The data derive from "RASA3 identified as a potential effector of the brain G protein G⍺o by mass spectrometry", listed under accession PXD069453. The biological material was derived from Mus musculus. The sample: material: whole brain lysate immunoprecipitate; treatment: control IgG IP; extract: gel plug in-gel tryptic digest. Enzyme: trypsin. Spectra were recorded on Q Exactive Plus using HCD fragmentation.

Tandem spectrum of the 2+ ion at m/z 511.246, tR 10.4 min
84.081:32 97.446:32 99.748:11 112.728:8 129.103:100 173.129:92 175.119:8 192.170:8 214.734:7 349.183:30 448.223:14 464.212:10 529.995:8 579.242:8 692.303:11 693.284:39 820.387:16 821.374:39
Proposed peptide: TVKNDN[Deamidated]SSR
Certainty: fairly high, 90%
Modified residues: deamidation on N6
Intensity explained: 54%
Bond coverage: 6 of 8
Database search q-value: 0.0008
Order taken from the database: T1-V2
Fragment ions:
84.081: K-NH3 immonium
173.129: a(2)
175.119: y(1)
349.183: y(3)
464.212: y(4)
579.242: y(5)
693.284: y(6)
821.374: y(7)